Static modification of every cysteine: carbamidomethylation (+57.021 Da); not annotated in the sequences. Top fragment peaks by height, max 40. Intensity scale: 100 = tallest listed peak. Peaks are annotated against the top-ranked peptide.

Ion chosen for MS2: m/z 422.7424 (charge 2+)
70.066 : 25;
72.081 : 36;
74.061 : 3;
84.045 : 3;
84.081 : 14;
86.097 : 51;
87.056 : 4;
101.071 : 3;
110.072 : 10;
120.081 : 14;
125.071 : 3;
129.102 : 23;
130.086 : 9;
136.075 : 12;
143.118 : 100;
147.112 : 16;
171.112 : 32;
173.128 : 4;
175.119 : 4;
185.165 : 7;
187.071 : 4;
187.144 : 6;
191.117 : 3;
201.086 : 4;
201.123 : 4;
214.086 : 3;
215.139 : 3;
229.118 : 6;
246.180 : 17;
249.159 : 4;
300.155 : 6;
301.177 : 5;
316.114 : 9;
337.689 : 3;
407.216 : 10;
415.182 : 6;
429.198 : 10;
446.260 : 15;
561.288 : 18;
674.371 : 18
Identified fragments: 72.08 imm V, 84.05 imm E-H2O, 84.08 imm K-NH3, 86.10 imm L/I, 129.10 y1-H2O, 130.09 y1-NH3, 143.12 a2, 147.11 y1, 171.11 b2, 187.07 internal-DA, 201.09 internal-AE, 201.12 internal-ID-CO, 229.12 internal-ID, 246.18 y2, 300.16 internal-IDA, 316.11 internal-DAE, 337.69 y6(2+), 415.18 internal-DAEV, 429.20 internal-IDAE, 446.26 y4, 561.29 y5, 674.37 y6
Likeliest peptide: AVIDAEVK (prob. 99%)
Formula: C37H65N9O13
Precursor error: +0.1 ppm
Intensity explained: 77%
Source protein: Bifunctional glutamate/proline--tRNA ligase (A0A7M7QFY7)
Location: 989-996
Protein's organism: Nasonia vitripennis
Measured neutral mass: 843.470 Da
Order taken from the database: A1-V2, A5-E6

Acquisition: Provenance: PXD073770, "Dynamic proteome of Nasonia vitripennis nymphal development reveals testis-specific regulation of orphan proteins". Taxonomy: Nasonia vitripennis. The protein sample was treated with trypsin for digestion. The data come from Q Exactive HF.